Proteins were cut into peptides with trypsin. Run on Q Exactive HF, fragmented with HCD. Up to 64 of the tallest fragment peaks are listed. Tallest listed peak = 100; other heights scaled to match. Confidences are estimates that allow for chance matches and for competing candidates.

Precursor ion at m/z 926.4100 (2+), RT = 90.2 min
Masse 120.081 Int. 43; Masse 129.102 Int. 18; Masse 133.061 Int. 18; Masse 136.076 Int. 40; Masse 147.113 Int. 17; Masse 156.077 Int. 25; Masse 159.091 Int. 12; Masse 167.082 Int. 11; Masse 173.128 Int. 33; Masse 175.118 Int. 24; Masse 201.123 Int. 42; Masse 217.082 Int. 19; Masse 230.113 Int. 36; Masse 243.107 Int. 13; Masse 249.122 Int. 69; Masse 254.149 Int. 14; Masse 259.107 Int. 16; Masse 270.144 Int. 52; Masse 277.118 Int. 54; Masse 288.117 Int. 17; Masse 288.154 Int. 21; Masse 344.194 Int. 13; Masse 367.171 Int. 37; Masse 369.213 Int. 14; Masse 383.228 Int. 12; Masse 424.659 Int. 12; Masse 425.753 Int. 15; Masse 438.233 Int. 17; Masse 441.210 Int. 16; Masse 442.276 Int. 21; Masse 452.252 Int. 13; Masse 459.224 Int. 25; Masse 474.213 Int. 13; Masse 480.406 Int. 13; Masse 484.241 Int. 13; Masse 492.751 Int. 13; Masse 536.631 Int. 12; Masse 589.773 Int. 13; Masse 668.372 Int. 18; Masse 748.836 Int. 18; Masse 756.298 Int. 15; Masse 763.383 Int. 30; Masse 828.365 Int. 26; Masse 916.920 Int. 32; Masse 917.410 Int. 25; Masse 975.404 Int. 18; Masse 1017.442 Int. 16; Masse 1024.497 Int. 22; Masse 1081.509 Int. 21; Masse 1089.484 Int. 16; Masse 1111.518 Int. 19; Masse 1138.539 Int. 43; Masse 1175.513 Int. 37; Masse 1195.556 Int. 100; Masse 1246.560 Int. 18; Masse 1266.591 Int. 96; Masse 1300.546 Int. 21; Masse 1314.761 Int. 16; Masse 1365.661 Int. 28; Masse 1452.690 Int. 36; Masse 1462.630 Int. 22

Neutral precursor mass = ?
Computed: 1850.805 Da. Method: (m/z − 1.00728) × 2.

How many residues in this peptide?
A total of 16 residues.

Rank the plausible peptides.
EFLSEASIM(+15.99)GQFEHPN
Certainty: 0.99

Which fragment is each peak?
133.061 is y1 | 230.113 is y2 | 367.171 is y3 | 828.365 is y7 | 975.404 is y8 | 1175.513 is y10 | 1246.560 is y11 | 1462.630 is y13 | 277.118 is b2 | 1111.518 is y10-CH4SO | 259.107 is b2-H2O | 459.224 is b4-H2O | 249.122 is a2 | 917.410 is precursor-H2O++ | 288.117 is internal SEA | 120.081 is imm. F

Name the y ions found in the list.
y1, y2, y3, y7, y8, y10, y11 and y13.

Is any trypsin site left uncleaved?
There are none.